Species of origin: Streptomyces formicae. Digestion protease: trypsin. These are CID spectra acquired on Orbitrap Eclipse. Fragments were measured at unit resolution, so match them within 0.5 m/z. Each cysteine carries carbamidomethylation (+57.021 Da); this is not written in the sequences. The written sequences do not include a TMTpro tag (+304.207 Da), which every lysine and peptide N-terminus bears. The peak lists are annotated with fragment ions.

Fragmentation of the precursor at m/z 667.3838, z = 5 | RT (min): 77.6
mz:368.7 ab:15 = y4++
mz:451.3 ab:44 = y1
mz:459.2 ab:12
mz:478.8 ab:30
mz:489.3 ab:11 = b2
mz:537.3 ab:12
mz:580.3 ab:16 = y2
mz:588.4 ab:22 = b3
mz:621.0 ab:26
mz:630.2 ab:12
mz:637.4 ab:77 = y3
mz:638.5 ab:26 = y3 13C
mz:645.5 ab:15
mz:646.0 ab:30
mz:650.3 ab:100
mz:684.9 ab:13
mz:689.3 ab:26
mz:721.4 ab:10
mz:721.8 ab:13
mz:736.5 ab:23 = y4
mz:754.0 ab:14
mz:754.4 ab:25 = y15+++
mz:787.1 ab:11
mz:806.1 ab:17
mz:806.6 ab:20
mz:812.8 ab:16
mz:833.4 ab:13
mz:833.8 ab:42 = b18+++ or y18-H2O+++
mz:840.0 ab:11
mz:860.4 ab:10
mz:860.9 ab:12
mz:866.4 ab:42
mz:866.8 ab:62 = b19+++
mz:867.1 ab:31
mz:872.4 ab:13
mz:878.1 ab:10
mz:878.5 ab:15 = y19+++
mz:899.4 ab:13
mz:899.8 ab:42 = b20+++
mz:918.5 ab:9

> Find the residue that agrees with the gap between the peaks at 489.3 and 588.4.
The difference is 99.1, which corresponds to valine (V), residue mass 99.1.

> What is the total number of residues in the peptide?
Number of residues: 23.

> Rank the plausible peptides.
1. IAVLDTGVDATHPDLKDQVVGEK: 99%

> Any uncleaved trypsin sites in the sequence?
The enzyme failed to cut after K16, giving a count of 1.

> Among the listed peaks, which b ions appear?
b2, b3, b19 and b20.

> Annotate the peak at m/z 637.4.
That's y3 at m/z 637.4, in other words the last 3 residues (GEK), charge 1+.